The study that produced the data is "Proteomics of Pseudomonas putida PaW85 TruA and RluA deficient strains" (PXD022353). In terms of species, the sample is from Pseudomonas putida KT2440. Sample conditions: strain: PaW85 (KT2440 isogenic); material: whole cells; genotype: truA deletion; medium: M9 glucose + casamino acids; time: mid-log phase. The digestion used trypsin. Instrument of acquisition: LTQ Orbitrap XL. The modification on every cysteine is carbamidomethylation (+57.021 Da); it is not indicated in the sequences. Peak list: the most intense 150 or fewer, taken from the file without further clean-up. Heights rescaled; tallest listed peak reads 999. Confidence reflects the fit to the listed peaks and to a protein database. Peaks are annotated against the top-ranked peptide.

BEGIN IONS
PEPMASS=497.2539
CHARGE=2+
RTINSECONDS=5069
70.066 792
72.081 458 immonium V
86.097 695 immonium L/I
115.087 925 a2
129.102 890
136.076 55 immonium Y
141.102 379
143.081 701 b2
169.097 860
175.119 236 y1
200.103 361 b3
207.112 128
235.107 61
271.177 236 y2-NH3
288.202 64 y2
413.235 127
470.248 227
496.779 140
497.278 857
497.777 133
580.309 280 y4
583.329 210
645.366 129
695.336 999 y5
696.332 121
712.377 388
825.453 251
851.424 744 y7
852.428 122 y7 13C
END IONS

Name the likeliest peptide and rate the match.
AAGVDYELR 99%

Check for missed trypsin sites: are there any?
The peptide contains none.

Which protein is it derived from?
Exodeoxyribonuclease III / apurinic/apyrimidinic endodeoxyribonuclease VI (xthA, Q88IV9), residues 246 to 254.

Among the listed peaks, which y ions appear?
y1, y2, y4, y5 and y7.

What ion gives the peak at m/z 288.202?
m/z 288.202 is identified as y2, representing the last 2 residues (LR), charge 1+.